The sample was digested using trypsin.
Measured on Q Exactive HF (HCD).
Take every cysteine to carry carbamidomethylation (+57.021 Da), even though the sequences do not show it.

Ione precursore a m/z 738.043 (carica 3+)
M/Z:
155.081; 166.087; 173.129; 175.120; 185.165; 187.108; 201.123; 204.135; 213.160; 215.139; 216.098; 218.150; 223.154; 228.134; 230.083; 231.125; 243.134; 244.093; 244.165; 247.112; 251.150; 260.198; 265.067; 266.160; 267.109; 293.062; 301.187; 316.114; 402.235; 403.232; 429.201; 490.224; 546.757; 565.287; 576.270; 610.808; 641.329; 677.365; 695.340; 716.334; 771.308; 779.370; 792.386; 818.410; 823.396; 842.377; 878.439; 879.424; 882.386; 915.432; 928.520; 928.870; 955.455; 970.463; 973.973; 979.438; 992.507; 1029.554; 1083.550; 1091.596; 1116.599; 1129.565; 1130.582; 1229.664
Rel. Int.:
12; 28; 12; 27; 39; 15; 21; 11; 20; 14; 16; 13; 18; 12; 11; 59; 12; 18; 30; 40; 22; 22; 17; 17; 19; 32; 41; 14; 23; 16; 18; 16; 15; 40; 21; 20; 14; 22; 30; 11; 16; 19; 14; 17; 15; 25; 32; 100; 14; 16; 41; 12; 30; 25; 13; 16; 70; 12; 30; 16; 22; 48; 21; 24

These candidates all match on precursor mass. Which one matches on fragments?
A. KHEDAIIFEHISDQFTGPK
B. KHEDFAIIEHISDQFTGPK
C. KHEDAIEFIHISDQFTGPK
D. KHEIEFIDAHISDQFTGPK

C, KHEDAIEFIHISDQFTGPK. Matches (b and y ions) = 13 for A, 13 for B, 15 for C and 13 for D.

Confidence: firm, 99%
Ion assignments:
- 879.424: y8+
- 992.507: y9+
- 1129.565: y10+
- 301.187: y3+
- 565.287: y10++
- 1083.550: b9+
- 244.165: y2+
- 695.340: y18+++
- 970.463: b8+
- 402.235: y4+
- 677.365: y6+
- 610.808: b10++
- 429.201: EDAI internal
- 266.160: b2+
- 823.396: b7+
- 316.114: EDA internal
- 792.386: y7+
- 973.973: y17++